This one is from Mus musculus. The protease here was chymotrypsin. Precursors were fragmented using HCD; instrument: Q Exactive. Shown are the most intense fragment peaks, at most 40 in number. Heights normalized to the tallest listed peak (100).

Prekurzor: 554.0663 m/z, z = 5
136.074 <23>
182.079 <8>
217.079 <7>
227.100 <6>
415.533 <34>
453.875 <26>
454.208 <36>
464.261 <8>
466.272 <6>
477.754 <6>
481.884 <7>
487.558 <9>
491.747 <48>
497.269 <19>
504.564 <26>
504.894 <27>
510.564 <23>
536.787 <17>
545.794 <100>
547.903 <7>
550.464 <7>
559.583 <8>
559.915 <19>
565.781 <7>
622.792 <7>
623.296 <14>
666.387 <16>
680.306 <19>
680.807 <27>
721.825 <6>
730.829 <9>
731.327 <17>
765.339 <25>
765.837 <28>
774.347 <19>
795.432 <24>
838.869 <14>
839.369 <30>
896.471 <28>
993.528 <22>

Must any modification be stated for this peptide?
No, none.

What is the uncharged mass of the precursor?
A neutral mass of 2765.295 Da follows from (m/z − 1.00728) × 5.

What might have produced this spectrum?
GRNRDFVHFDDTSEPPTETVRKY
Conf.: 99%

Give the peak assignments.
136.074 → imm Y
182.079 → y1
217.079 → internal DT
227.100 → internal EP
415.533 → b10^3+
453.875 → b11^3+
454.208 → b11^3+ 13C
466.272 → y3
487.558 → b12^3+
491.747 → b8^2+
497.269 → y8^2+
536.787 → y9-H2O^2+
545.794 → y9^2+
550.464 → prec-H2O^5+
559.583 → b14^3+
622.792 → b10^2+
666.387 → y5
680.306 → b11^2+
680.807 → b11^2+ 13C
721.825 → b12-H2O^2+
730.829 → b12^2+
765.339 → b13-H2O^2+
765.837 → b13-NH3^2+
774.347 → b13^2+
795.432 → y6
838.869 → b14^2+
896.471 → y7
993.528 → y8

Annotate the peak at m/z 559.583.
Ion b14^3+ is the peak at m/z 559.583: the first 14 residues (GRNRDFVHFDDTSE), charge 3+.

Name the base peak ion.
The ion y9^2+ gives the peak at m/z 545.794; it corresponds to the last 9 residues (PPTETVRKY), charge 2+.

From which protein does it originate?
Alpha-2-macroglobulin (A2M, Q7SIH1, Bos taurus), residues 714 to 736.

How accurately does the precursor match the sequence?
theoretical_mz=554.0704; error=-7.4 ppm.